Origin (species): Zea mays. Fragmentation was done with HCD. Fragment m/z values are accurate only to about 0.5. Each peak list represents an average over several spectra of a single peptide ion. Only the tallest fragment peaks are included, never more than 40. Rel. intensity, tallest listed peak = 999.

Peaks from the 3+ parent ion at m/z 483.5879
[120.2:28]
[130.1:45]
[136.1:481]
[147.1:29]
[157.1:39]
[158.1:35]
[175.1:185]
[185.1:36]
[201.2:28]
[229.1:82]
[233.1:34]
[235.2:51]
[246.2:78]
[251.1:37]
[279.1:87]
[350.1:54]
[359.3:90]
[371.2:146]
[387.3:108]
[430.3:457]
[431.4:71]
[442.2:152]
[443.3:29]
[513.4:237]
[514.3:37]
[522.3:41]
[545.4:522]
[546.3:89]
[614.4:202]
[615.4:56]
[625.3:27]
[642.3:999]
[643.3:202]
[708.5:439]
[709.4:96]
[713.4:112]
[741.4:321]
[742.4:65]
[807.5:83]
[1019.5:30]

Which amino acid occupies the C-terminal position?
Arginine (R).

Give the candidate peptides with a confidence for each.
RVDAAEVYDAIAR
Certainty: 99%

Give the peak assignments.
642.3 b6 | 545.4 y5 | 136.1 immonium Y | 430.3 y4 | 708.5 y6 | 741.4 b7 | 513.4 b5 | 614.4 a6 | 643.3 b6 iso1 | 175.1 y1 | 442.2 b4 | 371.2 b3 or b7 2+ | 713.4 a7 | 709.4 y6 iso1 | 359.3 y3 | 546.3 y5 iso1 | 807.5 y7 | 229.1 y2-NH3 | 246.2 y2 | 431.4 y4 iso1 | 742.4 b7 iso1 | 157.1 y1-H2O | 514.3 b5 iso1 | 1019.5 b9 | 443.3 b4 iso1 | 625.3 b6-NH3

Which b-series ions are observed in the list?
b4, b5, b6, b7 and b9.

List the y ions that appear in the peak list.
y1, y2, y3, y4, y5, y6 and y7.

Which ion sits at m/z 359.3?
The peak at m/z 359.3 belongs to y3, i.e. the last 3 residues (IAR), charge 1+.